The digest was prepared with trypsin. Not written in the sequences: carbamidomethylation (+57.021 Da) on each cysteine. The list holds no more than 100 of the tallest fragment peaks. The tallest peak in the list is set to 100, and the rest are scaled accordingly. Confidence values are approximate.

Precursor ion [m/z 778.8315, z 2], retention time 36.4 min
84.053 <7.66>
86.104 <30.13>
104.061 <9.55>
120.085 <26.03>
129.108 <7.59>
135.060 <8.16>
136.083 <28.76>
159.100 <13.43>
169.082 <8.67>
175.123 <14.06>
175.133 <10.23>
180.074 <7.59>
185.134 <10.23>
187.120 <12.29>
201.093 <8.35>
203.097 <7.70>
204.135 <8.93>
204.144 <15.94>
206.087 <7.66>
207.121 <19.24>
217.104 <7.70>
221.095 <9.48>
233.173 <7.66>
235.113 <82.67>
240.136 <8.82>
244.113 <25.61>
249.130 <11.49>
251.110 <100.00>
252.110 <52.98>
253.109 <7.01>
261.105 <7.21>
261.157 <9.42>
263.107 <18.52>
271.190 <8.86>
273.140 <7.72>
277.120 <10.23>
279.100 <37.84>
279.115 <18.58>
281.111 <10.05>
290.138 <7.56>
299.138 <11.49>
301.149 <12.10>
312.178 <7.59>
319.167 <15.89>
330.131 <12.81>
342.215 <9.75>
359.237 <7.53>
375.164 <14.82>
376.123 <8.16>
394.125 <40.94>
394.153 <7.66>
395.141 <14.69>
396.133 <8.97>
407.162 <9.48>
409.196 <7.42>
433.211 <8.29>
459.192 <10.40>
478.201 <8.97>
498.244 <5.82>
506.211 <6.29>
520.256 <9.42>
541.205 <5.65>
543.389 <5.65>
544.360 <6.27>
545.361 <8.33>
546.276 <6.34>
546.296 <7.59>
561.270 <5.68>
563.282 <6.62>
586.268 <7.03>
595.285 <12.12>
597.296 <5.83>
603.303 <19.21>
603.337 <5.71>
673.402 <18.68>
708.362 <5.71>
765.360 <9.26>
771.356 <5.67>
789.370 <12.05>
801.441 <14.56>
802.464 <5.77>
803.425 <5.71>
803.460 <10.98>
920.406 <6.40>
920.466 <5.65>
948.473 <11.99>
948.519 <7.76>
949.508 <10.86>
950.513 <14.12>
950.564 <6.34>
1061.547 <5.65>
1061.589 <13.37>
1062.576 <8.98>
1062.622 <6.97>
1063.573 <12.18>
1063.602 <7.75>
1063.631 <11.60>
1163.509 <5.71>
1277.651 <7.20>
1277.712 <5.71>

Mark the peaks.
{"y2 +GK": 204.135, "y3 +D": 319.167, "y4 +N": 433.211, "y5 +L": 546.296, "y6 +G": 603.303, "y7 +W": 789.370, "y8 +M": 920.406, "y10 +GW": 1163.509, "b2 +DF": 263.107, "b3 +M": 394.153, "y3-H2O": 301.149, "y6-NH3": 586.268, "y7-H2O": 771.356, "b3-H2O": 376.123, "a2": 235.113}

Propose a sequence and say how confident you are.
{"DFMGWMWGLNDGK": "very strong"}